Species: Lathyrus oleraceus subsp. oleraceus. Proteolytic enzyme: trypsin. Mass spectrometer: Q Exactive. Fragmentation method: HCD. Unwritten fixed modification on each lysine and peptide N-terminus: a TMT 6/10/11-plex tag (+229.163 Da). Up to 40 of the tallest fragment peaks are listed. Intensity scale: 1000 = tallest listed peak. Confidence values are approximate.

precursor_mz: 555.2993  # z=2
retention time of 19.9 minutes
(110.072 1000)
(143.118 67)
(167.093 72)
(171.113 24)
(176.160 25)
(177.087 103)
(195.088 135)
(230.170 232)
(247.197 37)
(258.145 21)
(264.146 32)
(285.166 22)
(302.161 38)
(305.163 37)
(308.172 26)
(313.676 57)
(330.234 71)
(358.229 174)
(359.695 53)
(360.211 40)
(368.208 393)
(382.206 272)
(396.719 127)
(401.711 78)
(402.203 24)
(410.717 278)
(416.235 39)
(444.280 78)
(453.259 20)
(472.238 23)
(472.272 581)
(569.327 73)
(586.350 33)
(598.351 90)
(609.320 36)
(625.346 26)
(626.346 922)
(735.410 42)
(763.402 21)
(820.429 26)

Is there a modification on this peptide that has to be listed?
No modifications to list.

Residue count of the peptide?
9 residues in total.

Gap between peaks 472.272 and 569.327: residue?
They sit 97.055 apart, and that matches proline (P) (residue mass 97.053).

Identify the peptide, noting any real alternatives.
QNPGHGISA
Chance of being right: 99%

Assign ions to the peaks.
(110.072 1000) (imm(H))
(143.118 67) (internal-GI-28)
(167.093 72) (internal-GH-28)
(171.113 24) (internal-GI)
(176.160 25) (n/a)
(177.087 103) (y2)
(195.088 135) (internal-GH)
(230.170 232) (tag ion)
(247.197 37) (n/a)
(258.145 21) (internal-GIS)
(264.146 32) (n/a)
(285.166 22) (n/a)
(302.161 38) (n/a)
(305.163 37) (n/a)
(308.172 26) (internal-HGI)
(313.676 57) (n/a)
(330.234 71) (a1)
(358.229 174) (b1)
(359.695 53) (n/a)
(360.211 40) (n/a)
(368.208 393) (n/a)
(382.206 272) (b5^2)
(396.719 127) (n/a)
(401.711 78) (b6-18^2)
(402.203 24) (b6-17^2)
(410.717 278) (b6^2)
(416.235 39) (n/a)
(444.280 78) (a2)
(453.259 20) (n/a)
(472.238 23) (n/a)
(472.272 581) (b2)
(569.327 73) (b3)
(586.350 33) (n/a)
(598.351 90) (a4)
(609.320 36) (b4-17)
(625.346 26) (n/a)
(626.346 922) (b4)
(735.410 42) (a5)
(763.402 21) (b5)
(820.429 26) (b6)

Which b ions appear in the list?
b1, b2, b3, b4, b5 and b6.

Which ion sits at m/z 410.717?
The peak at m/z 410.717 comes from b6^2, that is, the first 6 residues (QNPGHG), charge 2+.

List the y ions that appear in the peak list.
y2.